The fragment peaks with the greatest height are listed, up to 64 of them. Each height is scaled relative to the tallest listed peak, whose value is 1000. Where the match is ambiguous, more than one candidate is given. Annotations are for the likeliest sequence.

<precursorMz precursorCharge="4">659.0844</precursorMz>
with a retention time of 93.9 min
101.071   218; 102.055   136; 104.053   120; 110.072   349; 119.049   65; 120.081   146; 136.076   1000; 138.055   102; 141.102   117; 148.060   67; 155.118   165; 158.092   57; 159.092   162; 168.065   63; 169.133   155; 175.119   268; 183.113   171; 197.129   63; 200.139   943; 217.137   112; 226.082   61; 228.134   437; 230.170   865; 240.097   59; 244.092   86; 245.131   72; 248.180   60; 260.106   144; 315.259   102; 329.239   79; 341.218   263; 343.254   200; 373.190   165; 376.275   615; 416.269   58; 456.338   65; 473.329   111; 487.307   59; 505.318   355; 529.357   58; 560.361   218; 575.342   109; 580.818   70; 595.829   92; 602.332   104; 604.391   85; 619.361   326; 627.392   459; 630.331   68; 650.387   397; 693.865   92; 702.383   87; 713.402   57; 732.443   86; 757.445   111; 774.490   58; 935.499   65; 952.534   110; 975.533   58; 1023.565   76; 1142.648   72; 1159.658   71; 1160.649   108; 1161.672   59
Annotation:
376.275	y1 +K[TMT6plex]
505.318	y2 +E
619.361	y3 +N
732.443	y4 +L
952.534	y6 +GY
1023.565	y7 +A
580.818	y8++ +H
693.865	y10++ +PE
228.134	b2 +NI
341.218	b3 +L
713.402	b6 +MQL
487.307	y2-H2O
602.332	y3-NH3
935.499	y6-NH3
200.139	a2
217.137	int LM-CO
226.082	int NE-H2O
244.092	int NE
245.131	int LM
260.106	int MQ
373.190	int LMQ
101.071	Imm-Q
102.055	Imm-E
104.053	Imm-M
110.072	Imm-H
136.076	Imm-Y
230.170	cleaved tag
Candidate: NILMQLYEQNPEHAGYLNEK[TMT6plex]
Estimated probability: 99%
Molecular formula: C114[13C]4H182N29[15N]O36S | Calculated monoisotopic mass: 2632.3158 Da | Bonds covered: 11 of 19 | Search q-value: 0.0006 | Protein match: SPARC (SPARCL1, A0A8P0PH25) | Protein's organism: Canis lupus | Observed mass: 2632.308 Da | Order not shown by the fragments: N1-I2, M4-L6, Y7-N10, P11-E12, G15-Y16

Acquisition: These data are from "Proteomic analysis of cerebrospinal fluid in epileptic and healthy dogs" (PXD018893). The sample was prepared from Canis lupus familiaris. Experimental condition: material: cerebrospinal fluid. Cleaved with trypsin. The peptides were measured on Q Exactive Plus.